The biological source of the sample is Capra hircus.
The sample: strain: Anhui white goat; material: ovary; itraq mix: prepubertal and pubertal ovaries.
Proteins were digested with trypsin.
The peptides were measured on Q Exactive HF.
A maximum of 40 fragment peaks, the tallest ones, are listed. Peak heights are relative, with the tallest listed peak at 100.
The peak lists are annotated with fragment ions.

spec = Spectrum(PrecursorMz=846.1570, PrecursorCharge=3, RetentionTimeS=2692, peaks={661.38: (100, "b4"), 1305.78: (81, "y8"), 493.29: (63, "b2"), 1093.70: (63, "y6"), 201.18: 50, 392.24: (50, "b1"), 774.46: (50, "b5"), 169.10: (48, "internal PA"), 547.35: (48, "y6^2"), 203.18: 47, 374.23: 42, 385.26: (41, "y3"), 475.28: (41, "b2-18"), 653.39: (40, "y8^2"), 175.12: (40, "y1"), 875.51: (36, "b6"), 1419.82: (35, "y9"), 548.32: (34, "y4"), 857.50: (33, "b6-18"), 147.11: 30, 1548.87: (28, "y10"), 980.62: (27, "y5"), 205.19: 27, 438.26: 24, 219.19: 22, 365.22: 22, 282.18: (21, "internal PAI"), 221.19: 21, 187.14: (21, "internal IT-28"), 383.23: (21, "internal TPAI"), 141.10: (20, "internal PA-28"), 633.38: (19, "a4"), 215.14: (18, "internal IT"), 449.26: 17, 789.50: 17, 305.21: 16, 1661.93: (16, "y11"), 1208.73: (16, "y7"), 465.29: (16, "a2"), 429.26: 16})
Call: [iTRAQ8plex]-STPAITLENPDIK[iTRAQ8plex]YPLR - very strong, 99%
Elemental formula: C101[13C]14H190N28[15N]2O33
Calculated monoisotopic mass: 2535.4522 Da
Precursor error: -1.2 ppm
Share of listed intensity explained: 74%
Observed mass: 2535.449 Da
Order not fixed by the main ion series: P3-A4, P15-L16